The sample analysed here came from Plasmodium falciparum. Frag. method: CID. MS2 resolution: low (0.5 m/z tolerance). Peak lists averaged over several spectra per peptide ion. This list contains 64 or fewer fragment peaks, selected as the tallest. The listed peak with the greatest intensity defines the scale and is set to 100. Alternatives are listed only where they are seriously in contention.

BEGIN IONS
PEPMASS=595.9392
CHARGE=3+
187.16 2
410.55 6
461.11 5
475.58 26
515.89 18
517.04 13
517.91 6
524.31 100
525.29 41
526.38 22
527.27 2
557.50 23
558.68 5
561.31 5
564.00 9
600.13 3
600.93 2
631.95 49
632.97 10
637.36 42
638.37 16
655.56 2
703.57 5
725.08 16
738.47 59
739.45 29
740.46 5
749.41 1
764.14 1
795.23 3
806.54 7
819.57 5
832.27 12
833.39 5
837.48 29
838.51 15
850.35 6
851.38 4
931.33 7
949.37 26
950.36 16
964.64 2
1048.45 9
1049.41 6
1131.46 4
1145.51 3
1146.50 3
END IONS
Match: SDHMT(ph)PTVVTLWYR
Confidence: 80%
Next best: S(ph)DHMTPTVVTLWYR (confidence 15%)
The site of the modification is ambiguous.
Peak labels (top candidate):
m/z 524.31: y3
m/z 738.47: y5
m/z 631.95: b11++
m/z 637.36: y4
m/z 525.29: y3 M+1
m/z 739.45: y5 M+1
m/z 837.48: y6
m/z 949.37: b8
m/z 475.58: b8++ or b9-H3PO4++
m/z 515.89: b9-H2O++
m/z 638.37: y4 M+1
m/z 725.08: b12++
m/z 950.36: b8 M+1
m/z 838.51: y6 M+1
m/z 832.27: b7-H2O
m/z 1048.45: b9
m/z 931.33: b8-H2O
m/z 806.54: b13++
m/z 850.35: b7
m/z 1049.41: b9 M+1
m/z 833.39: b7-H2O M+1
m/z 819.57: y6-H2O
m/z 1131.46: b10-H2O